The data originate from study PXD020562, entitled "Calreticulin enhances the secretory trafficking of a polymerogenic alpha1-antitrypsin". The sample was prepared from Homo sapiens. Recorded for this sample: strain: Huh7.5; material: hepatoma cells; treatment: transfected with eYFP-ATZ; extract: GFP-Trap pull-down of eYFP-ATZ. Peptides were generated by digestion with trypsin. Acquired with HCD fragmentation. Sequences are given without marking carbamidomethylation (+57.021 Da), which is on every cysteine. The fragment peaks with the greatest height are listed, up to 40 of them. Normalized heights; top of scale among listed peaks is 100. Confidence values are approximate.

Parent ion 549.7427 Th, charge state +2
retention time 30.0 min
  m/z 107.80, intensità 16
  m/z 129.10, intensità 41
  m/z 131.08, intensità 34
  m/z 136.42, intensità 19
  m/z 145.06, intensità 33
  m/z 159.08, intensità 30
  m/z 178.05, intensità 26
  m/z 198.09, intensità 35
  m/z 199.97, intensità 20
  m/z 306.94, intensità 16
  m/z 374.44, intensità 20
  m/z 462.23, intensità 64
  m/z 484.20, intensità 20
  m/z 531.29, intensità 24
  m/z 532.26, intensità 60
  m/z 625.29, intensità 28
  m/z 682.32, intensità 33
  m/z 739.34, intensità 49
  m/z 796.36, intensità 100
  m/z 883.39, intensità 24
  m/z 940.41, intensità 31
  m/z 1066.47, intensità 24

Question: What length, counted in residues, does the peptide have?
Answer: 14 residues long.

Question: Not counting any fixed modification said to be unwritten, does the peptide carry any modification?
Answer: No modifications to list.

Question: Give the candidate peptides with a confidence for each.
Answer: ASGSGGGYGGGSGK
Certainty: high, 99%

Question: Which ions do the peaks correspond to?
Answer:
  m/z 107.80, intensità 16 n/a
  m/z 129.10, intensità 41 y1-H2O
  m/z 131.08, intensità 34 a2
  m/z 136.42, intensità 19 n/a
  m/z 145.06, intensità 33 internal-SG
  m/z 159.08, intensità 30 b2
  m/z 178.05, intensità 26 n/a
  m/z 198.09, intensità 35 b3-H2O
  m/z 199.97, intensità 20 n/a
  m/z 306.94, intensità 16 n/a
  m/z 374.44, intensità 20 n/a
  m/z 462.23, intensità 64 y6
  m/z 484.20, intensità 20 n/a
  m/z 531.29, intensità 24 n/a
  m/z 532.26, intensità 60 n/a
  m/z 625.29, intensità 28 y7
  m/z 682.32, intensità 33 y8
  m/z 739.34, intensità 49 y9
  m/z 796.36, intensità 100 y10
  m/z 883.39, intensità 24 y11
  m/z 940.41, intensità 31 y12
  m/z 1066.47, intensità 24 n/a

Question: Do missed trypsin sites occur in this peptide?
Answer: There are none.

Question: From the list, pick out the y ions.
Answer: y6, y7, y8, y9, y10, y11 and y12.

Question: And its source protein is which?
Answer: Keratin, type I cytoskeletal 9 (KRT9, P35527), residues 606 to 619.

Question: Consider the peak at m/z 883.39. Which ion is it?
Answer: The annotation at m/z 883.39 is y11, which stands for the last 11 residues (SGGGYGGGSGK), charge 1+.